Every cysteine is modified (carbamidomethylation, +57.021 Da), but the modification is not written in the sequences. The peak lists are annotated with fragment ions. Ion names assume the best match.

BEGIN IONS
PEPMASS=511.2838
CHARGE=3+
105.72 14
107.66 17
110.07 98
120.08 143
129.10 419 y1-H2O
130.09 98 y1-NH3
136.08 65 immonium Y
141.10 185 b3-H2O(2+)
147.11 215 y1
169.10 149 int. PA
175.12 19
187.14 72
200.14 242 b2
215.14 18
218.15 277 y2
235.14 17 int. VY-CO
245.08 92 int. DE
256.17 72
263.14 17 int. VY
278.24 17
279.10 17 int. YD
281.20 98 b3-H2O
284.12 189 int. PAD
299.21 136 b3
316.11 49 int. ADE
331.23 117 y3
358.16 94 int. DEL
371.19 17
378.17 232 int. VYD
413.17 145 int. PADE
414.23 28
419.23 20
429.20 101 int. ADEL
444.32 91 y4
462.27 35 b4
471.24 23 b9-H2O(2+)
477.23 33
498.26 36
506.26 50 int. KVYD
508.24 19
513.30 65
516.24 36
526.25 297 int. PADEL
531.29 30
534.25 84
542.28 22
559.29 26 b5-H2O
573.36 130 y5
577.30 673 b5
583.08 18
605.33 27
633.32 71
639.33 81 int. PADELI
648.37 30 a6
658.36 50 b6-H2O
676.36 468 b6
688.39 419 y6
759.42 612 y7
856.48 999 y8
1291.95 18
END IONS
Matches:
  AKVYDVPADELIAK - secure
PTMs: none; Theoretical neutral mass: 1530.8294 Da; Matched intensity: 87%; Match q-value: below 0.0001; Precursor neutral mass: 1530.830 Da

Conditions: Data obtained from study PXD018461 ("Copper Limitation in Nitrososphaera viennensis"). The sample originates from Nitrososphaera viennensis EN76. Sample conditions: strain: EN76; material: cells; treatment: copper limitation (TETA chelator); time: 13 days; extract: TRIzol protein extract. The peptides result from digestion with trypsin. Tandem mass spectra were obtained on Q Exactive Plus. Processing: isotope clusters collapsed and converted to charge 1; other peaks left as measured.